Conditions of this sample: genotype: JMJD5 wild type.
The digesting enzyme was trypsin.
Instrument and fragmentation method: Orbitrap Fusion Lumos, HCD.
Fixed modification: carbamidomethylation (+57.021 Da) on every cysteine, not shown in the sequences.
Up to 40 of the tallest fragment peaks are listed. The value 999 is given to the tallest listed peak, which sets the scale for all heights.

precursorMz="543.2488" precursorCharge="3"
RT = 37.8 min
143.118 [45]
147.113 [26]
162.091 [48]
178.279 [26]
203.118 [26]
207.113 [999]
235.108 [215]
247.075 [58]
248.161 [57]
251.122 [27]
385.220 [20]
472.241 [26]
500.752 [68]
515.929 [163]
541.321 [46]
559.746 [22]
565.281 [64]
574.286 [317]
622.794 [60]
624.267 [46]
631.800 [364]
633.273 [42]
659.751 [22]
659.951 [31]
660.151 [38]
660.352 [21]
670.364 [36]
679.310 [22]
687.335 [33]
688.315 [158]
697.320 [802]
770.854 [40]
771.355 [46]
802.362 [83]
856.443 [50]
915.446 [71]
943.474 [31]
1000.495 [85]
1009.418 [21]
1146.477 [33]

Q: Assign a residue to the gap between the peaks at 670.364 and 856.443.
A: The difference is 186.079, which corresponds to tryptophan (W), residue mass 186.079.

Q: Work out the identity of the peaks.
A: 147.113 y1 +K, 248.161 y2 +T, 385.220 y3 +H, 541.321 y4 +R, 670.364 y5 +E, 856.443 y6 +W, 943.474 y7 +S, 472.241 y7 2+, 1000.495 y8 +G, 500.752 y8 2+, 574.286 y9 2+ +F, 631.800 y10 2+ +D, 697.320 y11 2+ +M, 770.854 y12 2+ +F, 235.108 b2 +SF, 565.281 y9-H2O 2+, 622.794 y10-H2O 2+, 688.315 y11-H2O 2+, 207.113 a2, 247.075 int(MD), 771.355 y12 2+ isotope

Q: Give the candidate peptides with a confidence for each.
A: SFMDFGSWERHTK, confident, 99%

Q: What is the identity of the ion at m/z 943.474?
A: At m/z 943.474: y7, corresponding to the last 7 residues (SWERHTK), charge 1+.